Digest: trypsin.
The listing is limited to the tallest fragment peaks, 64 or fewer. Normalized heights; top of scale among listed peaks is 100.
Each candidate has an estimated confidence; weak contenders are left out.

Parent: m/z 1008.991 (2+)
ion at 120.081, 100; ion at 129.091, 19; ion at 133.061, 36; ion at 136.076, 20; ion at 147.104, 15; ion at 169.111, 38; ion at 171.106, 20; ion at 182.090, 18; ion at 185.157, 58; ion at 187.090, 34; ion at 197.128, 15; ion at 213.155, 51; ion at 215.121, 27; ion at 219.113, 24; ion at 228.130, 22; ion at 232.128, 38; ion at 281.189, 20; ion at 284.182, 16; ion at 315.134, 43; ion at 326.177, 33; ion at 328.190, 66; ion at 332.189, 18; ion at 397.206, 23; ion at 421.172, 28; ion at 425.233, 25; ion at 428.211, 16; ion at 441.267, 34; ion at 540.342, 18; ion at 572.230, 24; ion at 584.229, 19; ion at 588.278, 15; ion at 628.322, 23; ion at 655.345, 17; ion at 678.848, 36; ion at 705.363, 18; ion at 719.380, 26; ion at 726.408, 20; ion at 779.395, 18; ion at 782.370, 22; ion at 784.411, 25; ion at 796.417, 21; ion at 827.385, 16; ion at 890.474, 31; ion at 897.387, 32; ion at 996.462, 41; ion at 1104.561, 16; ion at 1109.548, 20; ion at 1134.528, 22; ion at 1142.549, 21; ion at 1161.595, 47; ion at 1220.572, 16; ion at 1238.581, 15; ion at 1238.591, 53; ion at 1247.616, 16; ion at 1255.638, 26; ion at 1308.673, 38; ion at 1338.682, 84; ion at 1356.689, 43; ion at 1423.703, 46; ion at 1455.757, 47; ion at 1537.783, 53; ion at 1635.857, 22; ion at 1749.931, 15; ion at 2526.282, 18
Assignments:
  136.076 imm(Y)
  572.230 b6
  779.395 y7
  782.370 b8
  897.387 b9
  996.462 b10
  1109.548 b11
  1220.572 b12-18
  1238.591 b12
Putative peptide: AVGDNDPLDVLEIGEQVAY [strong]
Intensity explained: 13%; Neutral mass: 2015.967 Da; Cleavage: one end was not made by the enzyme; Order not fixed by the main ion series: A1-D6, P7-L8, I13-Y19